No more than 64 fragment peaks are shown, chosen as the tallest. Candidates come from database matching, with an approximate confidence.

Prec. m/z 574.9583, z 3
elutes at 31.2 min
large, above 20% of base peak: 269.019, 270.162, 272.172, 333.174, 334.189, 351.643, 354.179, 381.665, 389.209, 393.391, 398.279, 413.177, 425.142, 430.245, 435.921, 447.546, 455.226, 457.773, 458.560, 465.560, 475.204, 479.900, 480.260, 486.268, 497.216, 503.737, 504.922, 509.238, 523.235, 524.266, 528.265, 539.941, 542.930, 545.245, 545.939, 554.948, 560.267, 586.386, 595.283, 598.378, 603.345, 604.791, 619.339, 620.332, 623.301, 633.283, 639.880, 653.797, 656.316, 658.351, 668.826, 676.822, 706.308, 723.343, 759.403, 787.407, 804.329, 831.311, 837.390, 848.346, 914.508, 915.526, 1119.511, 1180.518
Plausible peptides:
1. MKGLIDEVNQDFTGR, probability 0.99
Modified residues: none | Elemental formula: C73H119N21O25S | Monoisotopic mass: 1721.8407 Da | Precursor mass error: +7.2 ppm | Explained intensity: 23% | Cleavages seen: 8 of 14 | Precursor neutral mass: 1721.853 Da
Annotated peaks: b5++ 272.172, b4+ 430.245, y4+ 480.260, y5+ 595.283, b6+ 658.351, y6-NH3+ 706.308, y6+ 723.343, a7+ 759.403, b7+ 787.407, y7+ 837.390, y10+ 1180.518

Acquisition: Material from Ovis aries was analysed. The digest was prepared with trypsin. Source instrument: timsTOF Pro.